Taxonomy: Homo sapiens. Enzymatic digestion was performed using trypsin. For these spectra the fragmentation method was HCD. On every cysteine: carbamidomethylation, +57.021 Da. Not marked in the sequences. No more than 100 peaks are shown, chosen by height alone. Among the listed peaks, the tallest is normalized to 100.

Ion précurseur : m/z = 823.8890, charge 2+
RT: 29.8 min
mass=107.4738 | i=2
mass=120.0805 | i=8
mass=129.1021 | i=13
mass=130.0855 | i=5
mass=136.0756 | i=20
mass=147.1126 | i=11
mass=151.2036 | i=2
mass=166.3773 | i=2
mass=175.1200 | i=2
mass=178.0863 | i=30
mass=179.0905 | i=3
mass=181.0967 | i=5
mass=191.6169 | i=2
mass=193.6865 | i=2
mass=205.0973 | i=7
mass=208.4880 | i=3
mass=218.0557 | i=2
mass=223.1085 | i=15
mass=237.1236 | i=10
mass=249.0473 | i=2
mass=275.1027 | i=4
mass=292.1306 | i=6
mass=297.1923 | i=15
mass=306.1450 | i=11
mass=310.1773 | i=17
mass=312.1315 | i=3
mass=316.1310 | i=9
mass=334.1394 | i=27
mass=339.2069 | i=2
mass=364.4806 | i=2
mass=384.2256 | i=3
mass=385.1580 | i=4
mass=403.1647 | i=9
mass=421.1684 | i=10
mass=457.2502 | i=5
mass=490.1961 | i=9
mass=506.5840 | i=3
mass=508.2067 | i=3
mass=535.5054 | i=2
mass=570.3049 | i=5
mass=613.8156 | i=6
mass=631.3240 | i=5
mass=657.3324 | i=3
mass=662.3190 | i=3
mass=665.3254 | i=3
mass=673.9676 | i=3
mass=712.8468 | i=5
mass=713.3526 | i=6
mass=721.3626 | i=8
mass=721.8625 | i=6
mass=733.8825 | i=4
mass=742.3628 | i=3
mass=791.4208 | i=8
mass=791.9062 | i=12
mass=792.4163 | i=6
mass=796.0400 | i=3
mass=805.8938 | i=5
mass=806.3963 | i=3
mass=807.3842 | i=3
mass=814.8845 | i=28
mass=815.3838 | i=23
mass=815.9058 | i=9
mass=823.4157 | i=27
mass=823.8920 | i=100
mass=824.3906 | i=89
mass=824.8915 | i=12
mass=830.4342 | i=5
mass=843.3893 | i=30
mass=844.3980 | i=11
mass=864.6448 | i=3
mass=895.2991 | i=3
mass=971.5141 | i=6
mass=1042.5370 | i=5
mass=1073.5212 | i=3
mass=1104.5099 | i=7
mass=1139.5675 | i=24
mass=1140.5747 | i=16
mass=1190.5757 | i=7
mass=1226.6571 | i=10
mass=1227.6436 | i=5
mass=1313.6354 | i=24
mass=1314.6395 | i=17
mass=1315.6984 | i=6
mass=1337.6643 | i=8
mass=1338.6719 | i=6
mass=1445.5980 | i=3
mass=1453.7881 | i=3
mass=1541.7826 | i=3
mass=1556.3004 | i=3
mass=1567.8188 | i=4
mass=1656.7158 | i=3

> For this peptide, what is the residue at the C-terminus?
That is lysine (K).

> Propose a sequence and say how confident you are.
(ac)-YQSSPAKPDSSFYK
How sure: very high
Lower-ranked matches: none found

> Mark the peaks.
120.08	immonium F
129.10	y1-H2O
130.09	y1-NH3
136.08	immonium Y
147.11	y1
178.09	a1
179.09	a1 isotope
297.19	internal PAK
306.15	a2
310.18	y2
316.13	b2-H2O
334.14	b2
384.23	internal SPAK
403.16	b3-H2O
421.17	b3
457.25	y3
490.20	b4-H2O
508.21	b4
613.82	y11²⁺
657.33	y12²⁺
712.85	y13-NH3²⁺
713.35	y13-NH3²⁺ isotope
721.36	y13²⁺
721.86	y13²⁺ isotope
814.88	parent-H2O²⁺
815.38	parent-H2O²⁺ isotope
823.89	parent²⁺
824.39	parent²⁺ isotope
824.89	parent²⁺ 2nd isotope
843.39	y7
844.40	y7 isotope
1042.54	y9
1139.57	y10
1140.57	y10 isotope
1313.64	y12
1314.64	y12 isotope